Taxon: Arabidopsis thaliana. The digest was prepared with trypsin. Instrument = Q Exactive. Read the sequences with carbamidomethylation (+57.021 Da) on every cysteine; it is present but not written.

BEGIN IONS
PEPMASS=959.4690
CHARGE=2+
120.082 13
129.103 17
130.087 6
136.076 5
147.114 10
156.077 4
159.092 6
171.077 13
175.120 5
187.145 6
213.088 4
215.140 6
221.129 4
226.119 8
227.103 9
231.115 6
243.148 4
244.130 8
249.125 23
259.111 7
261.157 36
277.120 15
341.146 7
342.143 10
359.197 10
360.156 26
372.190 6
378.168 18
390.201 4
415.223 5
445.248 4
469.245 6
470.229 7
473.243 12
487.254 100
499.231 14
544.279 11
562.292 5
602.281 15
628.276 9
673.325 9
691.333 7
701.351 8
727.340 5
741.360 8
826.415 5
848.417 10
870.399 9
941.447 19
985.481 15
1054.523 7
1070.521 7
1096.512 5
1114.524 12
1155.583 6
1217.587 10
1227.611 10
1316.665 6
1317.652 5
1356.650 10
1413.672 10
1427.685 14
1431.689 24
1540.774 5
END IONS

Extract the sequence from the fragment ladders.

The neutral mass of the precursor (m/z 959.4690, 2+) is 1916.923 Da.

Start at 19.018 (water plus a proton) and follow the y series from the C-terminus:
y1 147.114: +128.096 = K
y2 261.157: +114.043 = N
y3 390.201: +129.044 = E
y4 487.254: +97.053 = P
y5 602.281: +115.027 = D
y6 701.351: +99.070 = V
y7 848.417: +147.066 = F
y8 985.481: +137.064 = H
y9 1114.524: +129.043 = E
y10 1227.611: +113.087 = L/I
y11 1356.650: +129.039 = E
y12 1427.685: +71.035 = A
y13 1540.774: +113.089 = L/I
Subtract the last y ion from the whole peptide (MH+): 377.16 = an unresolved gap

b ladder as read from the N-terminus, with a proton (1.007) as the base:
b2 277.120: +276.113 = tentatively E + F, order unknown
b3 378.168: +101.048 = T
b5 562.292: +184.124 = tentatively A + L/I, order unknown
b6 691.333: +129.041 = E
b? 1070.521: +379.188 = an unresolved gap
b? 1217.587: +147.066 = F
b? 1316.665: +99.078 = V
b? 1431.689: +115.024 = D

These steps get as far as {276.113}TLAELEHFVDPENK, leaving the gaps open. L = Leu or Ile.

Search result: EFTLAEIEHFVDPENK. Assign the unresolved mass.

EF weighs 276.111, for the gap of 276.113.
The peptide's calculated mass is 1916.916 Da.

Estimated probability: 0.99
Matched peaks:
* 120.08 = immonium F
* 129.10 = y1-H2O
* 130.09 = y1-NH3
* 147.11 = y1
* 187.15 = internal-TL-CO
* 213.09 = internal-DP
* 215.14 = internal-TL
* 227.10 = internal-PE
* 243.15 = y2-H2O
* 244.13 = y2-NH3
* 249.13 = a2
* 259.11 = b2-H2O
* 261.16 = y2
* 277.12 = b2
* 341.15 = internal-PEN
* 360.16 = b3-H2O
* 372.19 = y3-H2O
* 378.17 = b3
* 390.20 = y3
* 415.22 = internal-TLAE
* 469.25 = y4-H2O
* 470.23 = y4-NH3
* 473.24 = b4-H2O
* 487.25 = y4
* 499.23 = internal-HFVD
* 544.28 = b5-H2O
* 562.29 = b5
* 602.28 = y5
* 673.33 = b6-H2O
* 691.33 = b6
* 701.35 = y6
* 848.42 = y7
* 985.48 = y8
* 1070.52 = b9
* 1096.51 = y9-H2O
* 1114.52 = y9
* 1217.59 = b10
* 1227.61 = y10
* 1316.67 = b11
* 1356.65 = y11
* 1413.67 = b12-H2O
* 1427.69 = y12
* 1431.69 = b12
* 1540.77 = y13